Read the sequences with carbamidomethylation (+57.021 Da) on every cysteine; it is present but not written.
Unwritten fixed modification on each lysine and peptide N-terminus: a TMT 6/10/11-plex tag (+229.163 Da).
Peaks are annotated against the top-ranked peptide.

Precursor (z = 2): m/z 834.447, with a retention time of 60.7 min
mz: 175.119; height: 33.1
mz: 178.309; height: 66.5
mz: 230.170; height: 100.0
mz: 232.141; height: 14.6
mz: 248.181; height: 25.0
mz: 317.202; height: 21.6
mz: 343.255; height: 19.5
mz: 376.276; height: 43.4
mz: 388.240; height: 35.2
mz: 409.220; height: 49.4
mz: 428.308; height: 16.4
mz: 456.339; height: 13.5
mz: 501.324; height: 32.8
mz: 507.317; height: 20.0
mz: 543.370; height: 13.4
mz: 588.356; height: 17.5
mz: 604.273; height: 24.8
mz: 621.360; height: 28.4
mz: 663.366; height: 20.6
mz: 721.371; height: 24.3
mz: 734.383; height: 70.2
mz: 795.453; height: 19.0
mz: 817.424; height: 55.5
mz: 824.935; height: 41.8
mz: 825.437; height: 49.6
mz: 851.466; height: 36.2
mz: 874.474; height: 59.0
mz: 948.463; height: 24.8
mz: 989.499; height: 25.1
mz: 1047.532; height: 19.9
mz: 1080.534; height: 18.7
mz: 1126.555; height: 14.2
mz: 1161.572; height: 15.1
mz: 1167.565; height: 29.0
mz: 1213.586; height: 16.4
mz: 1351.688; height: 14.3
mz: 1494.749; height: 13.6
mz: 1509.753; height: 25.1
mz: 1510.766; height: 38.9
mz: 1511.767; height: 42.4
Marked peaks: y(1) +K 376.276 | y(2) +M 507.317 | y(3) +N 621.360 | y(5) +MV 851.466 | y(8) +GGD 1080.534 | y(9) +S 1167.565 | y(11) +AL 1351.688 | b(1) +S 317.202 | b(2) +A 388.240 | b(3) +L 501.324 | b(4) +S 588.356 | b(7) +GGD 817.424 | b(8) +M 948.463 | b(9) +V 1047.532 | b(10) +N 1161.572 | parent-H2O(2+) 825.437 | tag ion 230.170
Rank 1: SALSGGDMVNMK
Confidence: high
Modifications: only the fixed ones | Calculated mass: 1666.8788 Da | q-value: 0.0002 | Residues the ladder does not order: G5-D7

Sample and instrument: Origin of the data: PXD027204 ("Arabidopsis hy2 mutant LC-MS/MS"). In terms of species, the sample is from Arabidopsis thaliana. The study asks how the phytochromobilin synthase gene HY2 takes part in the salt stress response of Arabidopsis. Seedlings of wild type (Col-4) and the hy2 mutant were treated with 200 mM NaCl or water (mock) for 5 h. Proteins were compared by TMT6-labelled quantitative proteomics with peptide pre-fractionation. Sample conditions: strain: Col-4; material: seedlings; genotype: wild type; medium: half-strength Murashige and Skoog, 1% sucrose, agar; fraction: 5. The peptides result from digestion with trypsin. The fragmentation method was HCD, and the measurements were made on Orbitrap Fusion Lumos.